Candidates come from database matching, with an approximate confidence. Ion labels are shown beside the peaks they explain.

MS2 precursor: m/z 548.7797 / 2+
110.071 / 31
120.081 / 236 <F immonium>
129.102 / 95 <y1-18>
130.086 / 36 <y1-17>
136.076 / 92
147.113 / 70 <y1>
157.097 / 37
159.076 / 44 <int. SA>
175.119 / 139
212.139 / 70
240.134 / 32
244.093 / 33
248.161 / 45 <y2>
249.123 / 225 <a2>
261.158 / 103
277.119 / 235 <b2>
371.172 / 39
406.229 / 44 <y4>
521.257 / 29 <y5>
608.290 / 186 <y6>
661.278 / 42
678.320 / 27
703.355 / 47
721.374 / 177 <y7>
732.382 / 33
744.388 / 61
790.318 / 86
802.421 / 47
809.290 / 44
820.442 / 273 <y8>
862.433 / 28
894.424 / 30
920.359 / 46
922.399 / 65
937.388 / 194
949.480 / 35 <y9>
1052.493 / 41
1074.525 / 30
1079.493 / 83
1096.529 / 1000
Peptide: FEVISDSATK, confident, 99%
Theoretical neutral mass: 1095.5448 Da | Explained intensity: 41% | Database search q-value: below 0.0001 | Order not fixed by the main ion series: S7-A8

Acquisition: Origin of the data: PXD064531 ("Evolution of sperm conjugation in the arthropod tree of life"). Recorded for this sample: organism: Cuerna striata; material: spermatostyles (pooled from several males); extract: SDS-PAGE gel slice, in-gel tryptic digest; fraction: gel slice 2. Peptides were generated by digestion with trypsin. Measured on Orbitrap Fusion Lumos.